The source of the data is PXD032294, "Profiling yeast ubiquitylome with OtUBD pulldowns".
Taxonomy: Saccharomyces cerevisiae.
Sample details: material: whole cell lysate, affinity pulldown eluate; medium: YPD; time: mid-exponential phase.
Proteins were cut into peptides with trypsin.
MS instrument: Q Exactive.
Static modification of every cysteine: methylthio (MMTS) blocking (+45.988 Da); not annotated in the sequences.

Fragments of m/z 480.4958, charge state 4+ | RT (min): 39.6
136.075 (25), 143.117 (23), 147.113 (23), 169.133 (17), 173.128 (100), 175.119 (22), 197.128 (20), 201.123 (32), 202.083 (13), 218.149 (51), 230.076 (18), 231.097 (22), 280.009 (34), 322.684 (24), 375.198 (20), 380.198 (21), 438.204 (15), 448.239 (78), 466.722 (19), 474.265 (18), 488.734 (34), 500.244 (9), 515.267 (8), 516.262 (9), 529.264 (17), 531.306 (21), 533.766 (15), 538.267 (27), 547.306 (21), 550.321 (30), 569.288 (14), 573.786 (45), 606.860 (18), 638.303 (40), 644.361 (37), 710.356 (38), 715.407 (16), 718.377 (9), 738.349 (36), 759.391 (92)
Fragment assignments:
y1 +K	147.113
y2 +A	218.149
y4 +TE	448.239
y5 +V	547.306
y6 +P	644.361
y6^2+	322.684
y13^2+	710.356
b4	500.244
b6 +TH	738.349
b7^2+ +H	438.204
b8^2+ +T	488.734
b9^2+ +V	538.267
b10^2+ +A	573.786
b11^2+ +E	638.303
b9-H2O^2+	529.264
a2	201.123
int(PV-CO)	169.133
int(PV)	197.128
int(TE)	231.097
Suggested sequence: IDRDTHHTVAEPVTEAK
Conf.: confident, 99%
Formula: C81H131N25O29
Backbone bonds with an ion: 11 of 16
Source protein: U2 small nuclear ribonucleoprotein B'' (MSL1, P40567)
Species: Saccharomyces cerevisiae
Measured neutral mass: 1917.954 Da